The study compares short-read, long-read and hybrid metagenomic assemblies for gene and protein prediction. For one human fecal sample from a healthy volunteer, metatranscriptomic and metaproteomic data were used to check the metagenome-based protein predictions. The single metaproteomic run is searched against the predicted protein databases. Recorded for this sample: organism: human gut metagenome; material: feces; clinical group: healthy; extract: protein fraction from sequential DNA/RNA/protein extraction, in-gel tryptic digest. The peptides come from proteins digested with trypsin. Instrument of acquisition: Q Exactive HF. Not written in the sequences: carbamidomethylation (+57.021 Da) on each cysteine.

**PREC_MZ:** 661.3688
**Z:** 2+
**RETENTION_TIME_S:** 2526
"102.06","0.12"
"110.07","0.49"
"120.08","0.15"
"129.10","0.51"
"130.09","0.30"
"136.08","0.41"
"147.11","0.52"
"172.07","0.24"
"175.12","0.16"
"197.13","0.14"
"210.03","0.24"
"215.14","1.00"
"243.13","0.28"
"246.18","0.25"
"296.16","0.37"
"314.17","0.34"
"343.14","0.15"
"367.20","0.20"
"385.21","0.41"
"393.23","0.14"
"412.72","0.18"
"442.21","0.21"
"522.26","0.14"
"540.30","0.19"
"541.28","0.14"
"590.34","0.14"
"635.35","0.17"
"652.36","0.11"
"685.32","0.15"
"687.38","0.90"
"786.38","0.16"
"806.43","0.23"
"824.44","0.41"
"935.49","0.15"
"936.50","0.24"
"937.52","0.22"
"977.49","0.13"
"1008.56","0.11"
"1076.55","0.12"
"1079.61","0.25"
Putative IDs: {"EIAAIHPNMVVK": "99%"}
Modifications: none; Error: +0.5 ppm
Peak identities: 147.11 is y1 +K | 246.18 is y2 +V | 590.34 is y5 +NMV | 687.38 is y6 +P | 824.44 is y7 +H | 412.72 is y7²⁺ | 937.52 is y8 +I | 1008.56 is y9 +A | 1079.61 is y10 +A | 540.30 is y10²⁺ | 243.13 is b2 +EI | 314.17 is b3 +A | 385.21 is b4 +A | 635.35 is b6 +IH | 977.49 is b9 +PNM | 1076.55 is b10 +V | 129.10 is y1-H2O | 130.09 is y1-NH3 | 296.16 is b3-H2O | 367.20 is b4-H2O | 102.06 is a1 | 215.14 is a2 | 652.36 is p-H2O²⁺ | 343.14 is internal PNM | 393.23 is internal AAIH | 442.21 is internal PNMV | 541.28 is internal PNMVV | 110.07 is imm(H)